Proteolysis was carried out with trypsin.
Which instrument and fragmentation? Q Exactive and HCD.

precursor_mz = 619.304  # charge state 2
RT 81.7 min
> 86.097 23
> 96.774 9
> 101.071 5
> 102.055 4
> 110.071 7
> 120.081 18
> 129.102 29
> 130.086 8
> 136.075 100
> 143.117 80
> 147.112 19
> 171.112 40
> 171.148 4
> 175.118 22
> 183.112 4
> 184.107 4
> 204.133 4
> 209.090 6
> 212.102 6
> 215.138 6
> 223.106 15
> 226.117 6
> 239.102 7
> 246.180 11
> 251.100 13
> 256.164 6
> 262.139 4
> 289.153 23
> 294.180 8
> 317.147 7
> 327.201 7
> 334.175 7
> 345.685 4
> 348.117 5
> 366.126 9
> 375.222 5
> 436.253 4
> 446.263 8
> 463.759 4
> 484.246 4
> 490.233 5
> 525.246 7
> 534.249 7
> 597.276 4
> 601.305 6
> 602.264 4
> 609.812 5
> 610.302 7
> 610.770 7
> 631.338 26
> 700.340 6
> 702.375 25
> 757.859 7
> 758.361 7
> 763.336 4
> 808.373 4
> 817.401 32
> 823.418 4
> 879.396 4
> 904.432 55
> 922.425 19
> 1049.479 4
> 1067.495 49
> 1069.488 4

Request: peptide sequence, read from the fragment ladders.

Precursor record: m/z 619.304 | charge 2+ | neutral mass 1236.593 Da.

y ions, from the C-terminus, starting at water plus a proton (19.018):
y1 147.112: +128.094 = K
y2 246.180: +99.068 = V
y3 375.222: +129.042 = E
y4 446.263: +71.041 = A
y6 631.338: +185.075 = possibly A + N, or G + Q (order not shown)
y7 702.375: +71.037 = A
y8 817.401: +115.026 = D
y9 904.432: +87.031 = S
y10 1067.495: +163.063 = Y
Delta mass, final y ion to intact peptide (MH+): 170.11 = possibly A + V, or G + L/I (order not shown)

b series, reading in from the N-terminus, initial value a proton (1.007):
b2 171.112: +170.105 = possibly A + V, or G + L/I (order not shown)
b3 334.175: +163.063 = Y

From these steps alone: <170.105>YSDA<185.075>AEVK.

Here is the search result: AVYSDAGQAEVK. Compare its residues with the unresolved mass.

AV accounts for the 170.105 gap (calc. 170.106).
GQ accounts for the 185.075 gap (calc. 185.080).
Whole peptide: calculated 1236.599 Da, measured 1236.593.

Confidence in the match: almost certain
Explained peaks:
* 101.071 = immonium Q
* 102.055 = immonium E
* 129.102 = y1-H2O
* 130.086 = y1-NH3
* 136.075 = immonium Y
* 143.117 = a2
* 147.112 = y1
* 171.112 = b2
* 223.106 = int YS-CO
* 246.180 = y2
* 251.100 = int YS
* 334.175 = b3
* 348.117 = int YSD-H2O
* 366.126 = int YSD
* 375.222 = y3
* 446.263 = y4
* 525.246 = y10-H2O++
* 534.249 = y10++
* 610.302 = p-H2O++
* 631.338 = y6
* 702.375 = y7
* 817.401 = y8
* 904.432 = y9
* 1049.479 = y10-H2O
* 1067.495 = y10